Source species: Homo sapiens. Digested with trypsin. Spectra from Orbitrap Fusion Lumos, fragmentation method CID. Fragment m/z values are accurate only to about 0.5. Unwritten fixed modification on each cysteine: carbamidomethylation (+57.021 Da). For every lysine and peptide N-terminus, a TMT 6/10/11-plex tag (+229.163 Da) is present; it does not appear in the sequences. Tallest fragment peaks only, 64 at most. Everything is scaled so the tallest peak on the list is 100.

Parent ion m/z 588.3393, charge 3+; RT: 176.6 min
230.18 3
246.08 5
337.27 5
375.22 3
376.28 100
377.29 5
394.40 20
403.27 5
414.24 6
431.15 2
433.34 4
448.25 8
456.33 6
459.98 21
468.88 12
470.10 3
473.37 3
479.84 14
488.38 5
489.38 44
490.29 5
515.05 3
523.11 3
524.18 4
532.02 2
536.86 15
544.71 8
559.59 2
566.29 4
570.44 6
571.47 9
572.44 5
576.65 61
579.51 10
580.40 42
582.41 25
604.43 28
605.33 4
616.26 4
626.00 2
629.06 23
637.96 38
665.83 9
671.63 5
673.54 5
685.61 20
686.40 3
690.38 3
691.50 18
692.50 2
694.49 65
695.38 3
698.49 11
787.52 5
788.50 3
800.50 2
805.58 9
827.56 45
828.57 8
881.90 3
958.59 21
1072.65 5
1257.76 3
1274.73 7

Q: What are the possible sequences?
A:
1) LLELEMNSDLK (confidence 0.99)

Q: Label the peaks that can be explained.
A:
376.28 y1
377.29 y1 iso1
394.40 y5-H2O^2+
403.27 y5^2+
414.24 b5^2+
456.33 b2
459.98 y6-H2O^2+
468.88 y6^2+
479.84 b6^2+
489.38 y2
490.29 y2 iso1
536.86 b7^2+
571.47 b8-H2O^2+
580.40 b8^2+
582.41 precursor-H2O^3+
604.43 y3
605.33 y3 iso1
629.06 b9-H2O^2+
637.96 b9^2+
673.54 y4-H2O
685.61 b10-H2O^2+
691.50 y4
692.50 y4 iso1
694.49 b10^2+
698.49 b4
787.52 y5-H2O
805.58 y5
827.56 b5
828.57 b5 iso1
958.59 b6
1072.65 b7
1274.73 b9

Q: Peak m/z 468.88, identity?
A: Peak at m/z 468.88, assigned y6^2+: the last 6 residues (MNSDLK), charge 2+.

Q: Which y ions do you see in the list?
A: y1, y2, y3, y4, y5 and y6.

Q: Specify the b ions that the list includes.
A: b2, b4, b5, b6, b7, b8, b9 and b10.